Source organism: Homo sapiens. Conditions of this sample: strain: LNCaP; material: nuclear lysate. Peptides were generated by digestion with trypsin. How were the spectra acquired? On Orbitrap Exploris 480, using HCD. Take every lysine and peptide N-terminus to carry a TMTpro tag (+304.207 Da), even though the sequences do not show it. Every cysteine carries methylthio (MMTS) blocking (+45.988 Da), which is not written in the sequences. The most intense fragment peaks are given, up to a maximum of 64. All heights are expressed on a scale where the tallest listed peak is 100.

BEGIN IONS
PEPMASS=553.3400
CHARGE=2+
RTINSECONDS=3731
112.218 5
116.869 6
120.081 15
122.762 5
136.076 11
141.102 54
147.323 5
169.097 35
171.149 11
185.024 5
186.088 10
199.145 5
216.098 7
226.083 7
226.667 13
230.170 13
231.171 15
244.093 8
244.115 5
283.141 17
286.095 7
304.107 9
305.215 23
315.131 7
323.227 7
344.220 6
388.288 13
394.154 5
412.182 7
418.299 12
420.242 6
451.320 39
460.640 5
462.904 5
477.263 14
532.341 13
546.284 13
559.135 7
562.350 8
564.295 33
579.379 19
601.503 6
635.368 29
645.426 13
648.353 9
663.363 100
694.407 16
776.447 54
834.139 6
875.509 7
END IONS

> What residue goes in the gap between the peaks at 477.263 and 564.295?
Spacing 87.032 -> serine (S), residue mass 87.032.

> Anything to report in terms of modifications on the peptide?
None.

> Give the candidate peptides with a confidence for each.
#1 GDSVIVVL [95%]

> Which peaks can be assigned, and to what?
y2 (231.171), tag ion (305.215), b2 (477.263), b3-H2O (546.284), b3 (564.295), a4 (635.368), b4 (663.363), b5 (776.447), b6 (875.509)

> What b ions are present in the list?
b2, b3, b4, b5 and b6.

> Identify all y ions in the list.
y2.

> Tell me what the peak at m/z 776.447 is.
The signal at m/z 776.447 corresponds to b5, namely the first 5 residues (GDSVI), charge 1+.

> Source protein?
Small nuclear ribonucleoprotein Sm D2 (SNRPD2, P62316), residues 103 to 110.